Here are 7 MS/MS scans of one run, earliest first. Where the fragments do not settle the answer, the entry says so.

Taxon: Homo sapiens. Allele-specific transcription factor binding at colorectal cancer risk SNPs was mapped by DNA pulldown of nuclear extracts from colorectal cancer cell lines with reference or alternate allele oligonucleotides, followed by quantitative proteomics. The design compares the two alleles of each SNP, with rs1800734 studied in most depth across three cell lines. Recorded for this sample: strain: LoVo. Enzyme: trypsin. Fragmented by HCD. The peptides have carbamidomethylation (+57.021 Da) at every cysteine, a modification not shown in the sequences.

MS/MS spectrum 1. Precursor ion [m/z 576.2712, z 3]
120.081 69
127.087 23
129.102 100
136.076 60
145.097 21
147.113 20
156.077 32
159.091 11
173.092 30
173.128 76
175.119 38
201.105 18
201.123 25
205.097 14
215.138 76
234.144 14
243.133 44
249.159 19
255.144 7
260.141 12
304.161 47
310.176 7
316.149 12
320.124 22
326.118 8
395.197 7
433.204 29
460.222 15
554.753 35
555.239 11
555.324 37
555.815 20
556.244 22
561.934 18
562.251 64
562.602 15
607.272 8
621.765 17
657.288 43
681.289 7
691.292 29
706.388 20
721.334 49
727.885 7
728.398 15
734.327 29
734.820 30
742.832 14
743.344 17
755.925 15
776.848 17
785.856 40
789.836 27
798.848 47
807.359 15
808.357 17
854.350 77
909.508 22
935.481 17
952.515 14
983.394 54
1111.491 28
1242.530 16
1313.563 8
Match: (carb)-IEKAMKEYEEEER
Reliability: 0.99
Peak assignments: 175.119 y1; 304.161 y2; 433.204 y3; 562.251 y4; 691.292 y5; 854.350 y6; 983.394 y7; 1111.491 y8; 556.244 y8++; 1242.530 y9; 621.765 y9++; 1313.563 y10; 657.288 y10++; 721.334 y11++; 785.856 y12++; 776.848 b12++; 129.102 a1; 260.141 internal-MK; 460.222 internal-EKAM; 136.076 immonium Y

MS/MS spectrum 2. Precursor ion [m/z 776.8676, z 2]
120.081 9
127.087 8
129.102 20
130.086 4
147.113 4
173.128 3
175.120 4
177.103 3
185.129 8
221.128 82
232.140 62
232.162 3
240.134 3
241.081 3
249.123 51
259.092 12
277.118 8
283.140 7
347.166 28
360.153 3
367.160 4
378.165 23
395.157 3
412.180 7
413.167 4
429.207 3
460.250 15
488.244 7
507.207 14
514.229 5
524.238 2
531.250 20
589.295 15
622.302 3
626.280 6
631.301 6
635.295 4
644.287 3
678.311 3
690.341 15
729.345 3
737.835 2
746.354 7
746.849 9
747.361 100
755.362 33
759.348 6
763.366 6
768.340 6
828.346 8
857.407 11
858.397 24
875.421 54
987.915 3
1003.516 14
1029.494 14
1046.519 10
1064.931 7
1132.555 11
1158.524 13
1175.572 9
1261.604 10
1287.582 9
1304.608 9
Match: TFEEK(carb)QGTEIDGR
Reliability: 0.99
Peak assignments: 175.120 y1; 232.140 y2; 347.166 y3; 460.250 y4; 589.295 y5; 690.341 y6; 747.361 y7; 875.421 y8; 1046.519 y9; 1175.572 y10; 1304.608 y11; 249.123 b2; 378.165 b3; 507.207 b4; 678.311 b5; 729.345 y7-H2O; 857.407 y8-H2O; 858.397 y8-NH3; 429.207 y8-H2O++; 1029.494 y9-NH3; 1287.582 y11-NH3; 644.287 y11-NH3++; 360.153 b3-H2O; 221.128 a2; 241.081 internal-EE-H2O; 259.092 internal-EE; 277.118 internal-FE; 120.081 immonium F

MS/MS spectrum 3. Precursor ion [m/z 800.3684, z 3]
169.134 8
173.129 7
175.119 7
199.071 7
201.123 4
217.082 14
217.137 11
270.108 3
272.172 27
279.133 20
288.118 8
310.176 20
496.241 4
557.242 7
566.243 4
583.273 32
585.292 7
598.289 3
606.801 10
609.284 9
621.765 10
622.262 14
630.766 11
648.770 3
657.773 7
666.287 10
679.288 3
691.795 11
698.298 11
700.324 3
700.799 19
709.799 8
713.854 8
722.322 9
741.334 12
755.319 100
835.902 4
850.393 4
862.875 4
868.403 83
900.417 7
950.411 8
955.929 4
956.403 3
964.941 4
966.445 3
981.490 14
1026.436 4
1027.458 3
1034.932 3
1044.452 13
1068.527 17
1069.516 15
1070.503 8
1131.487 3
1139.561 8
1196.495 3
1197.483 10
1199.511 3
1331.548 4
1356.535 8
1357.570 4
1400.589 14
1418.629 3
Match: (carb)-TSKTHTDTESEASILGDSGEYK
Reliability: 0.99
Peak assignments: 310.176 y2; 496.241 y4; 583.273 y5; 698.298 y6; 755.319 y7; 868.403 y8; 981.490 y9; 1068.527 y10; 1139.561 y11; 598.289 b5; 1044.452 b9; 1131.487 b10; 566.243 b10++; 630.766 b11++; 1331.548 b12; 666.287 b12++; 1418.629 b13; 709.799 b13++; 850.393 y8-H2O; 1026.436 b9-H2O; 557.242 b10-H2O++; 621.765 b11-H2O++; 622.262 b11-NH3++; 657.773 b12-NH3++; 1400.589 b13-H2O; 700.799 b13-H2O++; 900.417 b17-NH3++; 173.129 internal-SI-CO; 199.071 internal-TD-H2O; 201.123 internal-SI; 217.082 internal-TD; 270.108 internal-SEA-H2O; 288.118 internal-SEA

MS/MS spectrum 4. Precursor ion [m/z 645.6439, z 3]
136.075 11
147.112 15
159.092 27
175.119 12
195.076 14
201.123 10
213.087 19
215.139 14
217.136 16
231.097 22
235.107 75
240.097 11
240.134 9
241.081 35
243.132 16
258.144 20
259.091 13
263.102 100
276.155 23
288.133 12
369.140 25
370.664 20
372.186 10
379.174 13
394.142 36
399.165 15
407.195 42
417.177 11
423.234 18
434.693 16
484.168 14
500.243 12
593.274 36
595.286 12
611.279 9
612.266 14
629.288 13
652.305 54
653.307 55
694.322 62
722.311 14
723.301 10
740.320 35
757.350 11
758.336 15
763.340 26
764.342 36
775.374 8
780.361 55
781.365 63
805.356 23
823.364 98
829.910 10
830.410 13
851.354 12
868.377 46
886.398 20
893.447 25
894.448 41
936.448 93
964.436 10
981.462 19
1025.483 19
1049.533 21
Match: EEQDKQQLLETWMEK
Reliability: 0.99
Peak assignments: 147.112 y1; 276.155 y2; 407.195 y3; 593.274 y4; 694.322 y5; 823.364 y6; 936.448 y7; 1049.533 y8; 259.091 b2; 758.336 b6; 500.243 b8++; 258.144 y2-H2O; 288.133 y4-H2O++; 805.356 y6-H2O; 829.910 y13-H2O++; 830.410 y13-NH3++; 241.081 b2-H2O; 369.140 b3-H2O; 484.168 b4-H2O; 612.266 b5-H2O; 740.320 b6-H2O; 370.664 b6-H2O++; 868.377 b7-H2O; 434.693 b7-H2O++; 981.462 b8-H2O; 231.097 a2; 215.139 internal-LE-CO; 243.132 internal-LE; 372.186 internal-QDK; 399.165 internal-ETW-H2O; 417.177 internal-ETW; 159.092 immonium W

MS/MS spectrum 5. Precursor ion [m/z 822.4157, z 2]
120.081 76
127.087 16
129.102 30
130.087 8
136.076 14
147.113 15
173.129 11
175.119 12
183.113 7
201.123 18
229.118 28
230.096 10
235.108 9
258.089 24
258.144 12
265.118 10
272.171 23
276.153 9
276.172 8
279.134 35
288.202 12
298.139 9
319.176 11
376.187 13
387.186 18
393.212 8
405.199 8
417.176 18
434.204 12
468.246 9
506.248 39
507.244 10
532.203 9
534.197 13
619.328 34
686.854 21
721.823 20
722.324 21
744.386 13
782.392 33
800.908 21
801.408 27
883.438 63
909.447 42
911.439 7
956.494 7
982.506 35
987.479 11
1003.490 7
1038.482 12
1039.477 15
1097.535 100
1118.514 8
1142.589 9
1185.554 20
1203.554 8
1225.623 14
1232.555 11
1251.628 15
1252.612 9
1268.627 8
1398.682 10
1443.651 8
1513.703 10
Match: (carb)-IDFKDVTYLTEEK
Reliability: 0.75
Lower-ranked matches: IDFK(carb)DVTYLTEEK - 0.25
Peak assignments, taking the likeliest candidate: 147.113 y1; 276.153 y2; 405.199 y3; 506.248 y4; 619.328 y5; 782.392 y6; 883.438 y7; 982.506 y8; 1097.535 y9; 1225.623 y10; 686.854 y11++; 130.087 y1-NH3; 258.144 y2-H2O; 387.186 y3-H2O; 129.102 a1; 173.129 internal-VT-CO; 183.113 internal-VT-H2O; 201.123 internal-VT; 265.118 internal-TY; 276.172 internal-FK; 507.244 internal-YLTE; 120.081 immonium F; 136.076 immonium Y

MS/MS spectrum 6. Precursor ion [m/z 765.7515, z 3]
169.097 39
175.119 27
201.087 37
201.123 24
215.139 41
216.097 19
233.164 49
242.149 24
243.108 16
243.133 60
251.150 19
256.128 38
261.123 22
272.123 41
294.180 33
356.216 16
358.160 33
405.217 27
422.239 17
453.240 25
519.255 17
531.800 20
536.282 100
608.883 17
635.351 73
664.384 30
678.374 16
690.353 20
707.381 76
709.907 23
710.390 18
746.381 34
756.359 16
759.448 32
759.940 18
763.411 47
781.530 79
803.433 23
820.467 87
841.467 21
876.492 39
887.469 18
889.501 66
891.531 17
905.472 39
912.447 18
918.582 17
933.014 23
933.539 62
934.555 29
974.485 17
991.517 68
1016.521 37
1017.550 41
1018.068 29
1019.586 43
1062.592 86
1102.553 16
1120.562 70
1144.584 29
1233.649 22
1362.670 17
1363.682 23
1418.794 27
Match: (carb)-LHEKGVLLEIEDLQVNQFK
Reliability: 0.70
Lower-ranked matches: LHEK(carb)GVLLEIEDLQVNQFK - 0.25
Peak assignments, taking the likeliest candidate: 294.180 y2; 422.239 y3; 536.282 y4; 635.351 y5; 763.411 y6; 876.492 y7; 991.517 y8; 1120.562 y9; 1233.649 y10; 707.381 b6; 820.467 b7; 1062.592 b9; 531.800 b9++; 405.217 y3-NH3; 519.255 y4-NH3; 746.381 y6-NH3; 974.485 y8-NH3; 1102.553 y9-H2O; 690.353 b6-NH3; 803.433 b7-NH3; 215.139 internal-LE-CO; 242.149 internal-LQ; 243.108 internal-NQ; 243.133 internal-LE; 356.216 internal-LLE; 358.160 internal-IED

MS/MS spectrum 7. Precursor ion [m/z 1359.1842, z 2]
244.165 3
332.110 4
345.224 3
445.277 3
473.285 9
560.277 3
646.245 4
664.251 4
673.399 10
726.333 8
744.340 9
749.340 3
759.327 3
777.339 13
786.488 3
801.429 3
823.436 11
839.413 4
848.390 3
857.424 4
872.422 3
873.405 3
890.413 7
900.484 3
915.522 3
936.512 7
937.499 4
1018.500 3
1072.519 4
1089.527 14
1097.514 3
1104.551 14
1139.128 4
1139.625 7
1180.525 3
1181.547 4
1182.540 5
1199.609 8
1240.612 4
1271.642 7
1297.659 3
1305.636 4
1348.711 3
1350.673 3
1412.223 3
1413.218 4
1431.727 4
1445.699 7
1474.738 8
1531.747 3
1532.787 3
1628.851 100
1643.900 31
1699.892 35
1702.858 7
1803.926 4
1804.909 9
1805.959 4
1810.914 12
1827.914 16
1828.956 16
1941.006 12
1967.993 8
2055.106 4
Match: GDESQFLLQAPGSTELEELTVQVAR
Reliability: 0.90
Peak assignments: 345.224 y3; 473.285 y4; 673.399 y6; 786.488 y7; 915.522 y8; 1628.851 y15; 1699.892 y16; 1827.914 y17; 1941.006 y18; 664.251 b6; 777.339 b7; 890.413 b8; 1018.500 b9; 1089.527 b10; 1139.625 y10-H2O; 1810.914 y17-NH3; 646.245 b6-H2O; 759.327 b7-H2O; 872.422 b8-H2O; 873.405 b8-NH3; 1350.673 precursor-NH3++; 332.110 internal-DES